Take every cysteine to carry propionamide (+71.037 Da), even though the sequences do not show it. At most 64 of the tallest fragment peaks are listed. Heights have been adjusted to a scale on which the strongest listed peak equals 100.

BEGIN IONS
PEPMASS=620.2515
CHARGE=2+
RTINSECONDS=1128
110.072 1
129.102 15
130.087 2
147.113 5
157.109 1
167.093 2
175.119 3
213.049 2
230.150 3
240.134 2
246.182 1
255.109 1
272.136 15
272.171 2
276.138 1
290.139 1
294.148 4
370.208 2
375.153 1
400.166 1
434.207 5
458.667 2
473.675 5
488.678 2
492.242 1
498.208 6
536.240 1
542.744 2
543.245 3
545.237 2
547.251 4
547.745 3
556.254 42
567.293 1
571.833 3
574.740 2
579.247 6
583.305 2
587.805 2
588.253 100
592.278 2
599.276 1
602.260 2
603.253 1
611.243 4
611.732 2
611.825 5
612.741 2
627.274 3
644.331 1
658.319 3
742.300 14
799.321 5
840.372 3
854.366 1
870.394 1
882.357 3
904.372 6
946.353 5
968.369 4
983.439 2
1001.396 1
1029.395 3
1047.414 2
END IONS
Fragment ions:
| m/z | ion |
|---|---|
| 147.113 | y1 +K |
| 294.148 | y2 +M[Oxidation] |
| 498.208 | y4 +GM[Oxidation] |
| 968.369 | y8 |
| 272.136 | b2 +RD |
| 627.274 | b5 +PEE |
| 742.300 | b6 +D |
| 799.321 | b7 +G |
| 400.166 | b7++ |
| 946.353 | b8 +M[Oxidation] |
| 129.102 | y1-H2O |
| 130.087 | y1-NH3 |
| 230.150 | y2-CH4SO |
| 276.138 | y2-H2O |
| 434.207 | y4-CH4SO |
| 904.372 | y8-CH4SO |
| 255.109 | b2-NH3 |
| 882.357 | b8-CH4SO |
| 1029.395 | b9-CH4SO |
| 599.276 | a5 |
| 588.253 | precursor-CH4SO++ |
| 611.243 | precursor-H2O++ |
| 611.732 | precursor-NH3++ |
Match: RDPEEDGM[Oxidation]M[Oxidation]K, probability 0.99
Modified residues: oxidation on M8 and oxidation on M9 | Elemental formula: C47H78N14O21S2 | Theoretical neutral mass: 1238.4907 Da | Error: -1.8 ppm | Species: Homo sapiens | Observed mass: 1238.488 Da

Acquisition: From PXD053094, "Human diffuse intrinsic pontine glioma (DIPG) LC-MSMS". Species sampled: Homo sapiens. Sample details: material: anti-Flag immunoprecipitate from whole-cell lysate; extract: Flag affinity pull-down, SDS-PAGE gel bands. Protease: trypsin. The instrument was Q Exactive HF, and the fragmentation method was HCD.